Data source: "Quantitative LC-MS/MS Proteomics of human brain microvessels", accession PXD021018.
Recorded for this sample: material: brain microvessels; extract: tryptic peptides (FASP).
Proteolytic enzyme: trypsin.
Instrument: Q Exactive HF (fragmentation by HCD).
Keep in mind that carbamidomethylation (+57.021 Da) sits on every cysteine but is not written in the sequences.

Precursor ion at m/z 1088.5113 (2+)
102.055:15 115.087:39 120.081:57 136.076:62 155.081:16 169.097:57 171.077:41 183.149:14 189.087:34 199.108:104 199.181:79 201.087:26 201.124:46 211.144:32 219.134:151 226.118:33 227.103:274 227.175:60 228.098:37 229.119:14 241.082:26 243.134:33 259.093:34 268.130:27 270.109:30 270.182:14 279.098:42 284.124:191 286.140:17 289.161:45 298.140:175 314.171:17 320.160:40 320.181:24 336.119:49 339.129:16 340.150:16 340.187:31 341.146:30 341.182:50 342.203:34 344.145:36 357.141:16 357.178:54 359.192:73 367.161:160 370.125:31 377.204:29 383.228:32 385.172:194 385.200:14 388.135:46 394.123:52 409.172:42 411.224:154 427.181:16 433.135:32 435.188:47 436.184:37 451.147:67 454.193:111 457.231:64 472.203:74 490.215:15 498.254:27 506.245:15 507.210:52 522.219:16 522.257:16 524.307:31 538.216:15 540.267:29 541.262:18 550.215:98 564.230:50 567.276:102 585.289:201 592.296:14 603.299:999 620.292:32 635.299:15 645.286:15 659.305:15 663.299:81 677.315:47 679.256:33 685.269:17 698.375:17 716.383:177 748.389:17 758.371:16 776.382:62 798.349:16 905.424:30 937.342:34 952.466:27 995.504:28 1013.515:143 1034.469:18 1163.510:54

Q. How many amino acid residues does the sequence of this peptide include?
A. The peptide has 20 residues.

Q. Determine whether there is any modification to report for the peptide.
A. No, none to report.

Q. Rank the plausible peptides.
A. {"LIDDYGVEEEPAELPEGTSL": 0.99}

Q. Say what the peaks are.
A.
m/z 219.13: y2
m/z 320.18: y3
m/z 377.20: y4
m/z 506.25: y5
m/z 603.30: y6
m/z 716.38: y7
m/z 1013.52: y10
m/z 227.18: b2
m/z 342.20: b3
m/z 457.23: b4
m/z 620.29: b5
m/z 677.32: b6
m/z 776.38: b7
m/z 905.42: b8
m/z 1034.47: b9
m/z 1163.51: b10
m/z 201.12: y2-H2O
m/z 359.19: y4-H2O
m/z 585.29: y6-H2O
m/z 698.38: y7-H2O
m/z 995.50: y10-H2O
m/z 659.31: b6-H2O
m/z 758.37: b7-H2O
m/z 199.18: a2
m/z 592.30: a5
m/z 748.39: a7
m/z 169.10: internal PA
m/z 171.08: internal TS-H2O
m/z 183.15: internal LP-CO
m/z 189.09: internal TS
m/z 199.11: internal EP-CO
m/z 201.09: internal AE
m/z 211.14: internal LP
m/z 227.10: internal EP
m/z 229.12: internal ID
m/z 241.08: internal EE-H2O
m/z 243.13: internal EL
m/z 259.09: internal EE
m/z 268.13: internal GVE-H2O
m/z 279.10: internal DY
m/z 284.12: internal PEG
m/z 286.14: internal GVE
m/z 298.14: internal EPA
m/z 314.17: internal AEL
m/z 320.16: internal YGV
m/z 336.12: internal DYG
m/z 340.19: internal ELP
m/z 344.15: internal IDD
m/z 370.13: internal EEE-H2O
m/z 385.17: internal PEGT
m/z 388.14: internal EEE
m/z 394.12: internal DDY
m/z 411.22: internal PAEL
m/z 427.18: internal EEPA
m/z 435.19: internal DYGV
m/z 451.15: internal DDYG
m/z 472.20: internal PEGTS
m/z 507.21: internal IDDY
m/z 102.06: Imm-E
m/z 136.08: Imm-Y